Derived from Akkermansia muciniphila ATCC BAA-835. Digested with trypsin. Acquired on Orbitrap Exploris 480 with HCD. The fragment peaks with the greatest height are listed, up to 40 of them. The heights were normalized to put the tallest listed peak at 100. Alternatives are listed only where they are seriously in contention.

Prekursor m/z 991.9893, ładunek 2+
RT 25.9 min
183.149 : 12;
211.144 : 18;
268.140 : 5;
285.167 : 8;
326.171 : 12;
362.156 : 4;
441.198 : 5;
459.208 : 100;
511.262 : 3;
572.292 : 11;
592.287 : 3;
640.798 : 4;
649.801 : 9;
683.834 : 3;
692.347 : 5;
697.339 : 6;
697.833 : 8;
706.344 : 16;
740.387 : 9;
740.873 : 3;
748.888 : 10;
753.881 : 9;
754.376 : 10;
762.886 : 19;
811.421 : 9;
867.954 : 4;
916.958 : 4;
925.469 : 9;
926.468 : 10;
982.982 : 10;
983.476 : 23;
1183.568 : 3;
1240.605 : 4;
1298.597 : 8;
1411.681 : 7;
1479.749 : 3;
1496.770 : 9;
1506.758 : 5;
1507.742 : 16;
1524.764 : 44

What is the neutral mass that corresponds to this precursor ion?
1981.964 Da, the result of (m/z minus 1.00728) times 2.

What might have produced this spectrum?
QRPETKADQEDLLPLDD
Certainty: confident, 99%

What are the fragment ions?
- 362.156: y3
- 459.208: y4
- 572.292: y5
- 285.167: b2
- 511.262: b4
- 926.468: b8
- 1183.568: b10
- 592.287: b10++
- 1298.597: b11
- 649.801: b11++
- 1411.681: b12
- 706.344: b12++
- 1524.764: b13
- 762.886: b13++
- 867.954: b15++
- 925.469: b16++
- 441.198: y4-H2O
- 268.140: b2-NH3
- 640.798: b11-H2O++
- 697.339: b12-H2O++
- 697.833: b12-NH3++
- 1506.758: b13-H2O
- 1507.742: b13-NH3
- 753.881: b13-H2O++
- 754.376: b13-NH3++
- 916.958: b16-NH3++
- 1496.770: a13
- 982.982: precursor-H2O++
- 983.476: precursor-NH3++
- 183.149: int(LP-CO)
- 211.144: int(LP)
- 326.171: int(PLD)

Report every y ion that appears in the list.
y3, y4 and y5.